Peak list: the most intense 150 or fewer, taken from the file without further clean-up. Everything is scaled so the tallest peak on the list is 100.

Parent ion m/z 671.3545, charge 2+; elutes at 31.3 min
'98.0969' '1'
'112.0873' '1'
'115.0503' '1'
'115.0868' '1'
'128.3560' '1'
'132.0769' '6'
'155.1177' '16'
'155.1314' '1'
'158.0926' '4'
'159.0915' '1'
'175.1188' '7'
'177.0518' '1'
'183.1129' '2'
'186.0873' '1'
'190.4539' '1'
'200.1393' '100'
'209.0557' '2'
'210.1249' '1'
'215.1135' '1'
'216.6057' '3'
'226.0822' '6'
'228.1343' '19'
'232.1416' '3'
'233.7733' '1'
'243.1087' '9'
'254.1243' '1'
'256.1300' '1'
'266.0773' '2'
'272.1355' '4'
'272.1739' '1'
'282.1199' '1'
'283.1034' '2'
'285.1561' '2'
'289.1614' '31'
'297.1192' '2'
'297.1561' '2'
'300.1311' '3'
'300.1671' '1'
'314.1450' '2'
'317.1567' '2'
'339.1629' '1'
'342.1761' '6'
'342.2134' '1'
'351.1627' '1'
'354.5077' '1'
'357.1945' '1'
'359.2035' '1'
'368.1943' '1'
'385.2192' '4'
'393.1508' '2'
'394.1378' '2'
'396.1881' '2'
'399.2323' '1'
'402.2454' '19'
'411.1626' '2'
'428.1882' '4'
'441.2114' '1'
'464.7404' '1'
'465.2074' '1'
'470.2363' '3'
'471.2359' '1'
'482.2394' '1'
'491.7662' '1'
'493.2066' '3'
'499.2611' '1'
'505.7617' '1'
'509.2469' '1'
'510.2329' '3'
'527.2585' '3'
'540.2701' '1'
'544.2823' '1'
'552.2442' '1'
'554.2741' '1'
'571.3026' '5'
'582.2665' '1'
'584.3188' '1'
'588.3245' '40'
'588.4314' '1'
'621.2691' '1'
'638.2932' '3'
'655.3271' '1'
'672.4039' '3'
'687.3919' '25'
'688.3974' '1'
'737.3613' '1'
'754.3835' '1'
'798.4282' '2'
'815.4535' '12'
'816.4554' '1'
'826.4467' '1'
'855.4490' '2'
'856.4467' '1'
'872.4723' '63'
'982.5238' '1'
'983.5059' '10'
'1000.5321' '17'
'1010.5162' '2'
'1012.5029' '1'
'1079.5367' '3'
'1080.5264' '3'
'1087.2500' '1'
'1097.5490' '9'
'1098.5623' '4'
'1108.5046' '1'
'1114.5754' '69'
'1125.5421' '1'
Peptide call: (+57.02)-GINQGQVWIGGR (prob. 70%)
Precursor neutral mass: 1340.694 Da
Peak identities: 200.1393 a2, 1114.5754 y10, 872.4723 y8, 588.3245 y5, 289.1614 y3, 687.3919 y6, 228.1343 b2, 402.2454 y4, 1000.5321 y9, 815.4535 y7, 983.5059 y9-17, 243.1087 internal NQ, 1097.5490 y10-17, 175.1188 y1, 342.1761 b3, 571.3026 y5-17, 385.2192 y4-17, 158.0926 y1-17, 428.1882 internal NQGQ, 272.1355 y3-17, 527.2585 b5, 232.1416 y2, 470.2363 b4, 300.1311 internal NQG, 510.2329 b5-17, 638.2932 b6-17, 798.4282 y7-17, 855.4490 y8-17, 314.1450 internal QGQ, 285.1561 internal GQV, 471.2359 internal GQVW, 186.0873 internal QG, 737.3613 b7-17, 688.3974 y6 iso1, 754.3835 b7, 215.1135 y2-17, 509.2469 b5-18, 112.0873 Imm-R-17, 115.0503 b1, 159.0915 Imm-W, 499.2611 a5, 357.1945 internal WIG, 210.1249 b2-18, 856.4467 y8-17 iso1, 816.4554 y7 iso1

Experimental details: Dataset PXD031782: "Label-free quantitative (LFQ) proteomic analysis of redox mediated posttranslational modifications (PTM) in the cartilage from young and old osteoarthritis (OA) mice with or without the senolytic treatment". Organism: Mus musculus. enzyme=trypsin. The mass spectrometer used for acquisition was Q Exactive HF.